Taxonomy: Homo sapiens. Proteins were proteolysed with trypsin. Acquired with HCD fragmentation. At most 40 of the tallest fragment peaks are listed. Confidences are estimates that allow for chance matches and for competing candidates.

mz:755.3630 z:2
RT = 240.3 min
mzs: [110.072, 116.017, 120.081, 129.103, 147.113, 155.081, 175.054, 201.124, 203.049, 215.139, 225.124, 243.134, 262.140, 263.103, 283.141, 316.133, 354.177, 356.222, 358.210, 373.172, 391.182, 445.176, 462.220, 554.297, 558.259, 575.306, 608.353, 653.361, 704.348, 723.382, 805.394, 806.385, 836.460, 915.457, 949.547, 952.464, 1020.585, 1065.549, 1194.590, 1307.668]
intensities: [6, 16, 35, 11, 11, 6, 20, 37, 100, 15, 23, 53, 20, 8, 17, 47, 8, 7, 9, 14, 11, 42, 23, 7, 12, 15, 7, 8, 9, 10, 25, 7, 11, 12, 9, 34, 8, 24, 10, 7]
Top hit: [Acetyl]-C[Carbamidomethyl]LELFTELAEDK, 0.99
Calculated monoisotopic mass: 1508.7069 Da
Precursor error: +3.0 ppm
Matched intensity: 74%
Bonds covered: 11 of 11
Source protein: Heat shock protein HSP 90-alpha (HSP90AA1, P07900)
Protein positions: 420-431
Organism: Homo sapiens
Precursor neutral mass: 1508.711 Da
Residues the ladder does not order: none
Ion assignments: 120.08 F immonium, 129.10 y1-H2O, 147.11 y1, 175.05 a1, 203.05 b1, 215.14 int. LE-CO, 225.12 int. LE-H2O, 243.13 int. LE, 262.14 y2, 316.13 b2, 373.17 y3-H2O, 391.18 y3, 445.18 b3, 462.22 y4, 558.26 b4, 575.31 y5, 704.35 y6, 805.39 y7, 952.46 y8, 1065.55 y9, 1194.59 y10, 1307.67 y11